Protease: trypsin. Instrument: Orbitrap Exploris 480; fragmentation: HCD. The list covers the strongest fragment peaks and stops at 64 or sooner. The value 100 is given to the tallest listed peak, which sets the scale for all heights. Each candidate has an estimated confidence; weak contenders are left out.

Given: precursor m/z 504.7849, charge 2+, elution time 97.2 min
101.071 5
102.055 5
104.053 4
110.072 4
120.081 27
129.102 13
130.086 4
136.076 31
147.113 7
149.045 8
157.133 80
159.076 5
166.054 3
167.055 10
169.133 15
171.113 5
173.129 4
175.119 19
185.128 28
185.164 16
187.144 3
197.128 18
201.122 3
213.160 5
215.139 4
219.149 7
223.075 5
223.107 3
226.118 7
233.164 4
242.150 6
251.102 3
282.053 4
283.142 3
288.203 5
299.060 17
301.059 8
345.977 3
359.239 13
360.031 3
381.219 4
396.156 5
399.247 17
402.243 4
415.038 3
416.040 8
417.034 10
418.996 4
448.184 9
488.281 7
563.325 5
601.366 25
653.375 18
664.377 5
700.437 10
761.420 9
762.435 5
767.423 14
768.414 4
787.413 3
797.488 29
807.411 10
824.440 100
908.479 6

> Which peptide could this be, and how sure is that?
ALGNFFAIR, probability 0.99

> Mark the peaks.
120.081 = F immonium, 157.133 = a2+, 171.113 = int LG, 175.119 = y1+, 185.128 = b2+, 242.150 = b3+, 288.203 = y2+, 359.239 = y3+, 653.375 = y5+, 767.423 = y6+, 807.411 = y7-NH3+, 824.440 = y7+

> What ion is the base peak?
At m/z 824.440: y7+, corresponding to the last 7 residues (GNFFAIR), charge 1+.

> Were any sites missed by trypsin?
Zero missed sites.

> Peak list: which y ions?
y1, y2, y3, y5, y6 and y7.

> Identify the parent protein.
Efflux pump membrane transporter (rmeB, Q1MCG6, Rhizobium johnstonii), residues 646 to 654; it is shared, with other genes numbering 6.